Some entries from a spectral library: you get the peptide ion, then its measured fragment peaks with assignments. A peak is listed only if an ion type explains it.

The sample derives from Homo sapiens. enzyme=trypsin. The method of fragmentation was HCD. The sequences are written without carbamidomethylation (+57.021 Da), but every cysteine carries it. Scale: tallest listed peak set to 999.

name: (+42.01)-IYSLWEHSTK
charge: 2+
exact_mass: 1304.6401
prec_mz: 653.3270
peakList:
  110.071: 62  # immonium H
  128.107: 871  # a1
  129.102: 67  # y1-H2O
  130.086: 33  # y1-NH3
  136.076: 178  # immonium Y
  147.113: 56  # y1
  267.107: 33  # internal-EH
  291.170: 540  # a2
  301.154: 88  # y5 2+
  319.165: 169  # b2
  335.192: 68  # y3
  388.187: 169  # b3-H2O
  406.197: 128  # b3
  453.185: 38  # internal-WEH
  472.251: 187  # y4
  501.274: 47  # b4-H2O
  575.776: 54  # y9 2+
  601.293: 152  # y5
  644.326: 37  # prec-H2O 2+
  787.373: 351  # y6
  900.456: 189  # y7
  969.468: 64  # y8-H2O
  987.487: 999  # y8
  1132.550: 45  # y9-H2O
  1150.548: 301  # y9
P(correct): 0.99

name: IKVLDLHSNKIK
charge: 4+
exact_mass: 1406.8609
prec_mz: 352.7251
peakList:
  110.072: 210  # immonium H
  129.103: 999  # y1-H2O
  130.087: 150  # y1-NH3
  147.113: 188  # y1
  242.188: 74  # b2
  260.198: 69  # y2
  280.510: 139  # y7 3+
  354.714: 87  # y6-H2O 2+
  363.719: 253  # y6 2+
  420.261: 203  # y7 2+
  432.270: 117  # y11 3+
  456.285: 92  # internal-KVLD
  477.775: 201  # y8 2+
  525.314: 63  # y9-H2O 2+
  525.810: 73  # y9-NH3 2+
  534.318: 349  # y9 2+
  583.853: 112  # y10 2+
  589.373: 235  # y5
  726.425: 89  # y6
P(correct): 0.99